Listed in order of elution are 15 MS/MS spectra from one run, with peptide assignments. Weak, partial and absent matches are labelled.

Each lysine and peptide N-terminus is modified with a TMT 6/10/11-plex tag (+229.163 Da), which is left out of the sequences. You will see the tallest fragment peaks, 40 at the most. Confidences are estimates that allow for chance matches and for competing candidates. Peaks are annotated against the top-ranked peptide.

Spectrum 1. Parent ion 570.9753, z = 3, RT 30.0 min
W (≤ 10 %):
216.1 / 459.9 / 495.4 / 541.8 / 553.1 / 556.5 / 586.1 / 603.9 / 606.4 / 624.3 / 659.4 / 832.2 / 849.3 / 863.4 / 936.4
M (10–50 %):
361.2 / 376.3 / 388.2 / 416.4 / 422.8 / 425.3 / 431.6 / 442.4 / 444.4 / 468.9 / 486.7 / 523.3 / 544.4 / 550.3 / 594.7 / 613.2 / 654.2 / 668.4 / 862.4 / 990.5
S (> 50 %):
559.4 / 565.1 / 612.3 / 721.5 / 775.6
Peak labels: 721.5: y4+ | 775.6: b5+ | 565.1: precursor-H2O+++ | 612.3: b4+ | 376.3: y1+ | 361.2: y4++ | 416.4: y5-H2O++ or a2+ | 468.9: y6++ | 431.6: b6++ | 544.4: b8++ | 862.4: b6+ | 425.3: y5++ | 388.2: b5++ | 422.8: b6-H2O++ | 668.4: b10++ | 594.7: b9++ | 486.7: b7-H2O++ | 550.3: y7++ | 444.4: b2+ | 613.2: b4+ iso1 | 523.3: y2+ | 990.5: b7+ | 459.9: y6-H2O++ | 624.3: y3+ | 849.3: y5+ | 606.4: y3-H2O+ | 863.4: b6+ iso1 | 936.4: y6+ | 659.4: b10-H2O++
Leading candidate: DVPAYSQD[Dehydrated]TFK
Confidence in the match: 60%
Runners-up: DVPAYSQDT[Dehydrated]FK, probability 30%

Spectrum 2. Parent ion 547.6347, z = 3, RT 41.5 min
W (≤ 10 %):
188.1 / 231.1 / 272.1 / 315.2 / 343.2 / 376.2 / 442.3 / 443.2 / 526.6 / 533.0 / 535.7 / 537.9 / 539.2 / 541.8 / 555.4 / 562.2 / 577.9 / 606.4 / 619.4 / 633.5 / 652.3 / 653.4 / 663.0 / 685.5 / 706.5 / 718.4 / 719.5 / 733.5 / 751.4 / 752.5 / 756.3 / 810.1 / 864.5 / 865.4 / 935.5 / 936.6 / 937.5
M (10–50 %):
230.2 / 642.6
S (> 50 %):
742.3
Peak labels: 633.5: b9++ | 541.8: precursor-H2O+++ | 376.2: y1+ | 343.2: y4++ | 685.5: y4+ | 663.0: y9++ | 606.4: y8++
Leading candidate: SISLYYTGEK with a sodium ion in place of a proton (+21.982 Da) (unlocalised)
Confidence in the match: 35%
Runners-up: -

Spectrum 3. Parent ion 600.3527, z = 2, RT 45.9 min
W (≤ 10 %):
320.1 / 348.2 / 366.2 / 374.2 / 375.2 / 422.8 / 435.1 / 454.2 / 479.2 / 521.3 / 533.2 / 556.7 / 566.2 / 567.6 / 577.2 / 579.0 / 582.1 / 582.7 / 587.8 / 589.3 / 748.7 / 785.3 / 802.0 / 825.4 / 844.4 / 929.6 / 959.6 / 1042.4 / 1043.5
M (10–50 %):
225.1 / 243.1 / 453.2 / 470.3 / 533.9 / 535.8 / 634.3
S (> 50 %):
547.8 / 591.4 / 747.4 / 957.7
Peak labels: 591.4: precursor-H2O++ | 957.7: b6+ | 747.4: b4+ | 547.8: b7++ | 453.2: y4+ | 243.1: y2+ | 634.3: b3+ | 225.1: y2-H2O+ | 521.3: b2+ | 566.2: y5+ | 844.4: b5+ | 929.6: a6+ | 454.2: y4+ iso1
Leading candidate: YQILPLHS
Confidence in the match: 99%
Runners-up: -
Molecular formula: C54[13C]4H91N12[15N]O14
Precursor error: -0.4 ppm
Explained intensity: 71%

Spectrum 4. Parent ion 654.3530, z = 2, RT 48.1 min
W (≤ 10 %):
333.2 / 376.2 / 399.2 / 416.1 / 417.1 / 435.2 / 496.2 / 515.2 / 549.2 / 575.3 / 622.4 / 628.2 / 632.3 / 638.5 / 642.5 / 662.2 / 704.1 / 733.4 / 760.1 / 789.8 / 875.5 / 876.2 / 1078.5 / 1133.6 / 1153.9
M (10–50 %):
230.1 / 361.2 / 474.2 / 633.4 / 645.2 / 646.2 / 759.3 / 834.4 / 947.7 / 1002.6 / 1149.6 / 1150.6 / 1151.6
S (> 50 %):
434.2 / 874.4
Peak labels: 874.4: b6+ | 434.2: y3+ | 947.7: y8+ | 834.4: y7+ | 361.2: b1+ | 1002.6: b7+ | 759.3: b5+ | 474.2: b2+ or y8++ | 416.1: y3-H2O+ | 575.3: b3+ | 733.4: y6+ | 435.2: y3+ iso1 | 1133.6: b8+ | 875.5: b6+ iso1 | 333.2: a1+ | 549.2: y4+ | 628.2: b4-H2O+ | 760.1: b5+ iso1 | 662.2: y5+
Leading candidate: MLTALDQMR
Confidence in the match: 99%
Runners-up: -
Molecular formula: C52[13C]4H99N14[15N]O16S2
Precursor error: -2.0 ppm
Explained intensity: 66%

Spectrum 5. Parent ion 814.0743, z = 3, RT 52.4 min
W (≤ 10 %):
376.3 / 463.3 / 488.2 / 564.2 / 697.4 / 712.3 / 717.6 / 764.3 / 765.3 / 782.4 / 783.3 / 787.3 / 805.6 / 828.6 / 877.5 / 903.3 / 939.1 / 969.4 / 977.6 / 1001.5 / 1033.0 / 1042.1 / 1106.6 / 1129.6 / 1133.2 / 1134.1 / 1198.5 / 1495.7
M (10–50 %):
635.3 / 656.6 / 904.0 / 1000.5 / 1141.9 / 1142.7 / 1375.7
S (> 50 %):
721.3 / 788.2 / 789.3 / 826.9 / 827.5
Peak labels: 788.2: b5+ | 826.9: y13++ | 721.3: y11++ | 789.3: b5+ iso1 | 656.6: y10++ | 1141.9: y8+ | 1000.5: b7+ | 635.3: y4+ | 782.4: b12++ | 877.5: y6+ | 488.2: b2+ | 564.2: y3+ | 939.1: b15++ | 764.3: y5+ | 903.3: b14++ | 463.3: y2+ | 1129.6: b8+ | 376.3: y1+ | 1198.5: y9+ | 1001.5: b7+ iso1
Leading candidate: EEGQDPDEIGIELEATSK, carrying a sodium ion in place of a proton (+21.982 Da) at an undetermined site
Confidence in the match: 90%
Runners-up: -

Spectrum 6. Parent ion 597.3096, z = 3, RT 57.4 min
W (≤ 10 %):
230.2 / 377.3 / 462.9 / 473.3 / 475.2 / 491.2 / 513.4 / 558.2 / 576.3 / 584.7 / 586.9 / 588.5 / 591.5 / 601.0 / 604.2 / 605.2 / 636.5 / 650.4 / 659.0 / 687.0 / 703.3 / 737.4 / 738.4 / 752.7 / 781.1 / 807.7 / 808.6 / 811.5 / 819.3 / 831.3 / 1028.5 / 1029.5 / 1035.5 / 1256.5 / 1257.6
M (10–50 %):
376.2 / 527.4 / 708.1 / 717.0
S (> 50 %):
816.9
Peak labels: 708.1: b11++ | 376.2: y1+ | 527.4: b8++ | 604.2: b4+ | 737.4: y4+ | 576.3: a4+ | 491.2: y2+ | 650.4: b10++ | 687.0: y10++ | 601.0: b9++ | 752.7: y11++ | 377.3: y1+ iso1 | 475.2: b3+ | 584.7: y8-H2O++ | 738.4: y4+ iso1 | 605.2: b4+ iso1
Leading candidate: GMGEAVQEFVDK, carrying a sodium ion in place of a proton (+21.982 Da) at an undetermined site
Confidence in the match: 40%
Runners-up: -

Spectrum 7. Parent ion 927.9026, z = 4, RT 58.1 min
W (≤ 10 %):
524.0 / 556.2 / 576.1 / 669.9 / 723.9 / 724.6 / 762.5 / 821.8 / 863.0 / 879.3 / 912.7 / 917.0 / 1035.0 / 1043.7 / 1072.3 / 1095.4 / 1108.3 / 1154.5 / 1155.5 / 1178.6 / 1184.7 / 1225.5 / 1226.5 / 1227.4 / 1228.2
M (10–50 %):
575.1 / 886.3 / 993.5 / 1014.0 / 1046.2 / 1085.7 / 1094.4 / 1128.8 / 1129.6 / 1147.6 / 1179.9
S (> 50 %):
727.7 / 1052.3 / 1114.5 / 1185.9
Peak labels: 1185.9: y22++ | 727.7: b10++ | 886.3: b13++ | 1046.2: b7+ | 1128.8: y21++ | 1094.4: b17++ | 575.1: b3+ | 863.0: y16++ | 1225.5: y11+ | 576.1: b3+ iso1 | 1154.5: y10+ | 669.9: b9++ | 556.2: y5+
Leading candidate: TEDSIRDYEDGMEVDTTPTVAGQFEDADVDH + a sodium ion in place of a proton (+21.982 Da) (site open)
Confidence in the match: 40%
Runners-up: -

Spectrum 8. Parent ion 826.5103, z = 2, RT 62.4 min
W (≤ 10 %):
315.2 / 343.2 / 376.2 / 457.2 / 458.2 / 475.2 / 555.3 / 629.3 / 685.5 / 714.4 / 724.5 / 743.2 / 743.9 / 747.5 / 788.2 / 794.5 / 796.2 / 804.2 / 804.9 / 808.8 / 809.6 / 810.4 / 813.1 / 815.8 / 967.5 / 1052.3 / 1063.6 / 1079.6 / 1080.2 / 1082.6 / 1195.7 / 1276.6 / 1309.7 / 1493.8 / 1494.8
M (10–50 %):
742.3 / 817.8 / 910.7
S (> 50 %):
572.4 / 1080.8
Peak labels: 572.4: y3+ or b3+ | 1080.8: y8+ | 910.7: y6+ | 742.3: b5+ | 376.2: y1+ | 629.3: b4+ | 685.5: y4+ | 1276.6: b10+ | 967.5: b7+ | 1309.7: y10+ | 714.4: a5+ | 343.2: b1+ | 475.2: y2+ | 1195.7: y9+ | 315.2: a1+ | 743.2: b5+ iso1
Leading candidate: LNN[Deamidated]GIPQIPVK
Confidence in the match: 40%
Runners-up: -

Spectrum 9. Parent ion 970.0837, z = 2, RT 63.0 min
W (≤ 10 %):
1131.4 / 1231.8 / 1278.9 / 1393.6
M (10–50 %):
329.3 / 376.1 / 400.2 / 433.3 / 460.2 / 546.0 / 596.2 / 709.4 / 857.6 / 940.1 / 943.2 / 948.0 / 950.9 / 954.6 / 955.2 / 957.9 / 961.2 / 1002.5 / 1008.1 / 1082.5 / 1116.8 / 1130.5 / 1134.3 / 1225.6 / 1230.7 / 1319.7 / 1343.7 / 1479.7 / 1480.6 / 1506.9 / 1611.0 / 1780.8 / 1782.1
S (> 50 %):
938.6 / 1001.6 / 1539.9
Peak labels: 1001.6: y8+ | 938.6: b7+ | 1539.9: y13+ | 857.6: y6+ | 961.2: precursor-H2O++ | 1611.0: y14+ | 400.2: b2+ | 1230.7: y10+ | 1002.5: y8+ iso1 | 1343.7: y11+ | 1082.5: b9+ | 596.2: b4+ | 376.1: y1+ | 1506.9: b13+ | 1116.8: y9+ | 329.3: b1+ | 709.4: b5+ | 433.3: y2+ | 1231.8: y10+ iso1 | 1393.6: b12+
Leading candidate: VAPVINN[Deamidated]GSPTILGK
Confidence in the match: 99%
Runners-up: -
Molecular formula: C82[13C]8H153N19[15N]2O25
Precursor error: -1.4 ppm
Explained intensity: 65%

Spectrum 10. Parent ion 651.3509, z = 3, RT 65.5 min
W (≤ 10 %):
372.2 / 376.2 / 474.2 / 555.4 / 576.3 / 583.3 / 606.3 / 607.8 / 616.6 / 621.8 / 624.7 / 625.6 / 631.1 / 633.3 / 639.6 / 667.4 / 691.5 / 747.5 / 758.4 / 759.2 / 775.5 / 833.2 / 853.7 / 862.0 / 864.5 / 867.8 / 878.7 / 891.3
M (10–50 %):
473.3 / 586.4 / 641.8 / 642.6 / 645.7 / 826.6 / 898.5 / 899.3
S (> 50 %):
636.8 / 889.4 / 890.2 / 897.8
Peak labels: 889.4: b16++ | 645.7: precursor-H2O+++ | 473.3: b3+ | 826.6: y16++ | 586.4: b4+ or b11++ | 758.4: b6+ | 633.3: y12++ | 372.2: b2+
Leading candidate: AATITATSPGALWGLDR and a sodium ion in place of a proton (+21.982 Da), position not fixed by the fragments
Confidence in the match: 40%
Runners-up: -

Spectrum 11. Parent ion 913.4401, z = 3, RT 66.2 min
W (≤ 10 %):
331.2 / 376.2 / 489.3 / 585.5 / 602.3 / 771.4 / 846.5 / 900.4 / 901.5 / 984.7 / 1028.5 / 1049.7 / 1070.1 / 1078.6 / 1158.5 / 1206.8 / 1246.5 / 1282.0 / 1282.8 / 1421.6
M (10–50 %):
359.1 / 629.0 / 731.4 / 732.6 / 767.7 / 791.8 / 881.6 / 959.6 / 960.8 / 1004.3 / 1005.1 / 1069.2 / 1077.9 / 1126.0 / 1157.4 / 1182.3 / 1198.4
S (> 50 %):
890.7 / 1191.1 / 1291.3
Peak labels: nothing assigned
Leading candidate: not identified

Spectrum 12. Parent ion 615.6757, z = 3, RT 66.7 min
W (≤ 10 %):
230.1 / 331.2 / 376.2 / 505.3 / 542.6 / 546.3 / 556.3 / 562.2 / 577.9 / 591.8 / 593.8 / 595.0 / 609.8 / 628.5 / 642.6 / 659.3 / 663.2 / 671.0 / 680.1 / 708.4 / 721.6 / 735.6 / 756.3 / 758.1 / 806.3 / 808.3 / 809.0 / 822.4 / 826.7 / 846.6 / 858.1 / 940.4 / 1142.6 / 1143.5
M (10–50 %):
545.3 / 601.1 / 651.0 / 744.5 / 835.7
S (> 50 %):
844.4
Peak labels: nothing assigned
Leading candidate: no peptide assigned

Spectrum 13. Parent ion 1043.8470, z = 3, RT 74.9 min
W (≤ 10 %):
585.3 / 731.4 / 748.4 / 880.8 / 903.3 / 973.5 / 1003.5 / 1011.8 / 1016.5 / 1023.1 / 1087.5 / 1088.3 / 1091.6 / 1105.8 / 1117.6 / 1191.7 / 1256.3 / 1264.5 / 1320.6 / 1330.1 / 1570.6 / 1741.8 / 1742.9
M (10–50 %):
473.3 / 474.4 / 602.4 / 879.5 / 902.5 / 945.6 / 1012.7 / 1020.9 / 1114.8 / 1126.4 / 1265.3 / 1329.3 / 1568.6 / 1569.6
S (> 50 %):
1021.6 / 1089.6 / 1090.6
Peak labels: 1089.6: b7+ | 1090.6: b7+ iso1 | 1020.9: y17++ | 473.3: y2+ | 1114.8: b18++ | 879.5: b5+ | 902.5: y6+ | 1126.4: y19++ | 474.4: y2+ iso1 | 1329.3: b22++ | 602.4: y3+ | 1320.6: b22-H2O++ or b22-NH3++ | 748.4: b4+ | 731.4: y4+ | 1742.9: b13+ iso1 | 973.5: y7+ | 1741.8: b13+ | 1087.5: y8+ | 903.3: y6+ iso1
Leading candidate: LLEYMPLPPEEAEN[Deamidated]GENAGNEEPK
Confidence in the match: 70%
Runners-up: LLEYMPLPPEEAENGEN[Deamidated]AGNEEPK, probability 15%

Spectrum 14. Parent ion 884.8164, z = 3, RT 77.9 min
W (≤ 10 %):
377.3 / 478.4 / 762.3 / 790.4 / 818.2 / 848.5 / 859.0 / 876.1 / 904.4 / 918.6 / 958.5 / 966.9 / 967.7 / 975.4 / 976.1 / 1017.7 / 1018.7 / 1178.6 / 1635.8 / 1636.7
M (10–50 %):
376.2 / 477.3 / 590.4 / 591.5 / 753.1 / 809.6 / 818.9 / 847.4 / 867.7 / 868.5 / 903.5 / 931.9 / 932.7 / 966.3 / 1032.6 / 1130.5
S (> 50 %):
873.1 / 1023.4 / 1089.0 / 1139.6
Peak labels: 1089.0: b18++ | 1139.6: b19++ | 1023.4: b17-H2O++ | 590.4: y3+ | 809.6: b12-H2O++ | 477.3: y2+ | 376.2: y1+ | 903.5: b14++ or y15-H2O++ | 867.7: b13++ | 931.9: b15++ | 591.5: y3+ iso1 | 966.3: b16-H2O++ | 847.4: y6+ | 1017.7: y8+ | 818.2: b12++ | 918.6: y7+ | 975.4: b16++ | 790.4: y5+ | 1178.6: b8+ | 762.3: b11++ | 1635.8: b12+ | 958.5: b6+ | 859.0: b13-H2O++ | 478.4: y2+ iso1 | 377.3: y1+ iso1 | 1636.7: b12+ iso1 | 1018.7: y8+ iso1
Leading candidate: ELEDLEGYQN[Deamidated]TIVAGSLITK
Confidence in the match: 80%
Runners-up: ELEDLEGYQ[Deamidated]NTIVAGSLITK, probability 15%

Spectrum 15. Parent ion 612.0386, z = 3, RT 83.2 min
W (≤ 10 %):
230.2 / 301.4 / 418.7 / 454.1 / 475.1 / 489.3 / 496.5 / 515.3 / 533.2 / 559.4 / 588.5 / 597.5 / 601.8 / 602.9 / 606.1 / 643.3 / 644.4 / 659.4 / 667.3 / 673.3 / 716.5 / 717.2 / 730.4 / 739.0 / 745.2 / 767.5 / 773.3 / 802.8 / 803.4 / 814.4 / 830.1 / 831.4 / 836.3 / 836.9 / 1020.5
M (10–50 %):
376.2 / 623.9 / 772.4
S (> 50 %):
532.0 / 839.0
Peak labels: nothing assigned
Leading candidate: not identified

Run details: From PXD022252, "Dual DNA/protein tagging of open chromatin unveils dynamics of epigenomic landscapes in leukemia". The sample comes from Homo sapiens. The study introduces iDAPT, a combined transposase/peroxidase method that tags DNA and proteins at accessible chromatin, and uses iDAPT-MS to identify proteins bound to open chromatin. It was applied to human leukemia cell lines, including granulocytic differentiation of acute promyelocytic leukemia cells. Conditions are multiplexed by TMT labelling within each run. Proteins were proteolysed with trypsin. Fragmentation was carried out by CID, with LTQ Orbitrap as the instrument. Low-resolution MS/MS; allow 0.5 m/z on fragment masses.